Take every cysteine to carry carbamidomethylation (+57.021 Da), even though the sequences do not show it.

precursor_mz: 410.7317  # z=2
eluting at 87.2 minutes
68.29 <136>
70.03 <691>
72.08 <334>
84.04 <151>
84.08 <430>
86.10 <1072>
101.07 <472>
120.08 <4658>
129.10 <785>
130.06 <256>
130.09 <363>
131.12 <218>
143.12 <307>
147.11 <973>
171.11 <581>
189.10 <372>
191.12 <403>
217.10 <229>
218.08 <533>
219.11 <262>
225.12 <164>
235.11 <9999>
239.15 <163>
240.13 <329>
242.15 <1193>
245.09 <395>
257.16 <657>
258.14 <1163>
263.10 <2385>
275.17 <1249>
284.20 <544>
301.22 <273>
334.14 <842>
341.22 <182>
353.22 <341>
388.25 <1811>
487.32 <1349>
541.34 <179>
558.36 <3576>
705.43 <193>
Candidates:
* N[Deamidated]FAVLQK: 99%
Modified residues: deamidation on N1 | Calculated monoisotopic mass: 819.4491 Da | Precursor mass error: -0.3 ppm | Share of listed intensity explained: 92% | Backbone bonds with an ion: 6 of 6 | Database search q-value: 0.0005
Annotated peaks:
imm V 72.08
imm Q-NH3 84.04
imm K-NH3 84.08
imm L/I 86.10
imm Q 101.07
imm F 120.08
y1-H2O 129.10
y1-NH3 130.09
int. AV-CO 143.12
y1 147.11
int. AV 171.11
int. FA-CO 191.12
int. FA 219.11
a2 235.11
int. LQ 242.15
b2-H2O 245.09
y2-H2O 257.16
y2-NH3 258.14
b2 263.10
y2 275.17
int. AVL 284.20
b3 334.14
int. VLQ 341.22
y6(2+) 353.22
y3 388.25
y4 487.32
y5-NH3 541.34
y5 558.36
y6 705.43

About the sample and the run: Species in the dataset: Homo sapiens and Mus musculus. The digestion used trypsin. Measured on Q Exactive.